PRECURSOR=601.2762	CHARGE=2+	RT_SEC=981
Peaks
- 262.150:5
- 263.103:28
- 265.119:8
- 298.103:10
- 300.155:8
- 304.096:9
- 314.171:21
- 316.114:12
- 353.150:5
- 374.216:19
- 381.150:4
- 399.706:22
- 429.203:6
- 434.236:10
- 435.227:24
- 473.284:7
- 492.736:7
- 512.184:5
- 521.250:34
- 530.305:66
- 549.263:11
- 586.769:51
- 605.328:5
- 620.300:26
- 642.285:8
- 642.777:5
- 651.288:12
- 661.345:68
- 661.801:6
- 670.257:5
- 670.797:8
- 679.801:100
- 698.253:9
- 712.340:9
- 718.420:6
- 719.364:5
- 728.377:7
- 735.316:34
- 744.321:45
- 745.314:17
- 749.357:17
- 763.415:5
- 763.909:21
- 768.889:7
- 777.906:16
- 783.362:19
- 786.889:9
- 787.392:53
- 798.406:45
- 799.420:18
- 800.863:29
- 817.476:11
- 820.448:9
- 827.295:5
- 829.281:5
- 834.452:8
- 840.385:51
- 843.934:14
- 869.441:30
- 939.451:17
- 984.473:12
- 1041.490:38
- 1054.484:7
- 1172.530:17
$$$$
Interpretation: FDVGYADASTR - 90%
Modifications: none
Theoretical neutral mass: 1200.5411 Da
Precursor mass error: -2.7 ppm
Precursor neutral mass: 1200.538 Da
Order taken from the database: A8-R11
Fragment annotation: 434.24 is y4; 549.26 is y5 +D; 620.30 is y6 +A; 783.36 is y7 +Y; 840.39 is y8 +G; 939.45 is y9 +V; 1054.48 is y10 +D; 263.10 is b2 +FD
Likely co-fragmented peptide: AEIEGEMGDAHMGVQAR (3+, m/z 600.94): 314.17 is b3; 374.22 is y3; 473.28 is y4; 530.31 is y5; 661.35 is y6; 798.41 is y7; 869.44 is y8; 984.47 is y9; 1041.49 is y10; 1172.53 is y11

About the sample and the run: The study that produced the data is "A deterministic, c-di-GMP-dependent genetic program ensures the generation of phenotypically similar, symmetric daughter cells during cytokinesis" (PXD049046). Biological source: Myxococcus xanthus. Recorded for this sample: material: cells; treatment: biotin 100 µM and cephalexin 35 µg/ml; time: 4 h; medium: 1% CTT liquid medium; extract: streptavidin enrichment of biotinylated proteins, on-bead tryptic digest. The enzyme used for digestion was trypsin. Instrument and fragmentation method: Orbitrap Exploris 480, HCD.